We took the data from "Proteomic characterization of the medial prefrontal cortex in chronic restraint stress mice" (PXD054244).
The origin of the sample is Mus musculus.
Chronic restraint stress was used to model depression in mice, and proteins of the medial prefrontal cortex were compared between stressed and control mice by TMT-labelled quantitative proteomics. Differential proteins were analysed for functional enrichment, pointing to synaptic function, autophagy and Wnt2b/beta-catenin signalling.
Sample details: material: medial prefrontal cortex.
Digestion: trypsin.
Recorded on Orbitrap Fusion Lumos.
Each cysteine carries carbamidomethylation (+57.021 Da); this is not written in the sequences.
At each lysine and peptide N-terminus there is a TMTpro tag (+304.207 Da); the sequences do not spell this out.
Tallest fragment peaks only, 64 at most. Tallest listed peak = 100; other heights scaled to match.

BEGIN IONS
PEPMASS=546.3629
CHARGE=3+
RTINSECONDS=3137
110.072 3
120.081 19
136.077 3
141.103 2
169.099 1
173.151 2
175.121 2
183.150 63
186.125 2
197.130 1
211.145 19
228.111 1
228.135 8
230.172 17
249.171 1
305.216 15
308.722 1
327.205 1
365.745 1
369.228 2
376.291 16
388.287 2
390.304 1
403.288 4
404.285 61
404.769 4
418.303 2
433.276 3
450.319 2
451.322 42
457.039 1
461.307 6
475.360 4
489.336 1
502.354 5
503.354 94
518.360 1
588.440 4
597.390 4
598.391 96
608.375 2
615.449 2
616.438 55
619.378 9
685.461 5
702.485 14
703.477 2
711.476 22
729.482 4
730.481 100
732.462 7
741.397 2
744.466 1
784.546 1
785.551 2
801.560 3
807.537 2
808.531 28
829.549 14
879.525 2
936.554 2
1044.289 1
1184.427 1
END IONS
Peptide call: VVINVPIFK
Conf.: firm, 99%
PTMs: only the fixed ones
Chemical formula: C67[13C]14H135N13[15N]4O17
Monoisotopic mass: 1636.0573 Da
Precursor mass error: +5.8 ppm
Intensity explained: 85%
Backbone bonds with an ion: 8 of 8
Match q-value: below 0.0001
Protein: Glutamate--cysteine ligase catalytic subunit (Gclc, P97494)
Peaks accounted for: 120.081 immonium F, 183.150 internal PI-CO, 197.130 internal VP, 211.145 internal PI, 228.135 internal IN, 305.216 cleaved tag, 327.205 internal VIN, 376.291 a1, 404.285 b1, 404.769 y4 2+, 451.322 y1, 475.360 a2, 503.354 b2, 588.440 a3, 598.391 y2, 616.438 b3, 702.485 a4, 711.476 y3, 730.481 b4, 801.560 a5, 808.531 y4, 829.549 b5